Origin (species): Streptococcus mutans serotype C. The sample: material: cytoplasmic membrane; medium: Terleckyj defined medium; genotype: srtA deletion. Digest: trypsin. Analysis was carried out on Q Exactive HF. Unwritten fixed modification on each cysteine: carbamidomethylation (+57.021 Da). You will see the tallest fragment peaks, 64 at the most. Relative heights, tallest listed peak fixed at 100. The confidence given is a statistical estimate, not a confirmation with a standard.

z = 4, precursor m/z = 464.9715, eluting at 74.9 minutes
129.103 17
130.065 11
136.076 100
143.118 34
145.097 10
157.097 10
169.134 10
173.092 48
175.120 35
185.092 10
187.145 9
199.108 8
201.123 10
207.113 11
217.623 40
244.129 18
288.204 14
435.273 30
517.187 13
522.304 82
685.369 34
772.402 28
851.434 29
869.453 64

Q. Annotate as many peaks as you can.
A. 136.076 (immonium Y), 145.097 (internal TA-CO), 157.097 (internal PS-CO), 173.092 (internal TA), 175.120 (y1), 185.092 (internal PS), 244.129 (internal TAA), 288.204 (y2), 435.273 (y3), 517.187 (b5), 522.304 (y4), 685.369 (y5), 772.402 (y6), 869.453 (y7)

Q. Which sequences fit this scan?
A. TDDNAETAAVPSYSFIR (confident, 99%)

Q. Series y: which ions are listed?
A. y1, y2, y3, y4, y5, y6 and y7.

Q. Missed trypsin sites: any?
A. No.

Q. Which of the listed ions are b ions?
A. b5.

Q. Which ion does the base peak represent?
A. That peak, m/z 136.076, is immonium Y: the immonium ion of tyrosine.